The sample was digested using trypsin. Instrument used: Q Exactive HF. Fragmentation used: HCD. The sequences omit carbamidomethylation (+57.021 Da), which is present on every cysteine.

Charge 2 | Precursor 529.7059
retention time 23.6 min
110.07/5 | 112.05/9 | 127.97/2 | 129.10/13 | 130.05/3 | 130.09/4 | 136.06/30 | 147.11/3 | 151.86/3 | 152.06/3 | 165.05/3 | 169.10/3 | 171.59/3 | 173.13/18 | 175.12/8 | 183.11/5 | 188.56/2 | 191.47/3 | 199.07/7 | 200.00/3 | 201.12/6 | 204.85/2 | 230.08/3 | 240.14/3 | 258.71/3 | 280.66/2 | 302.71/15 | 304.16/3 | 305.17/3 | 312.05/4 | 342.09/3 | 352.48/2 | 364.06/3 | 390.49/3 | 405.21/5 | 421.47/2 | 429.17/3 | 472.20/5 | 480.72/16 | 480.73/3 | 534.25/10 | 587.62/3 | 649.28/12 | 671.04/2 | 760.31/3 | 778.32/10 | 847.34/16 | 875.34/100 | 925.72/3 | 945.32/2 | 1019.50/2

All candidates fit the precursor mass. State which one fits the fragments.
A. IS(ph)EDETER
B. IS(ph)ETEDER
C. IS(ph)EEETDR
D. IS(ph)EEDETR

Answer: A
Looking at matched b and y ions, we get 7 for A, 5 for B, 4 for C and 5 for D.

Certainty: 0.99
Interpreted peaks: 175.12 [y1 +R], 304.16 [y2 +E], 405.21 [y3 +T], 534.25 [y4 +E], 649.28 [y5 +D], 778.32 [y6 +E], 945.32 [y7 +S(ph)], 760.31 [y6-H2O], 847.34 [y7-H3PO4], 183.11 [b2-H3PO4], 480.72 [prec-H3PO4++]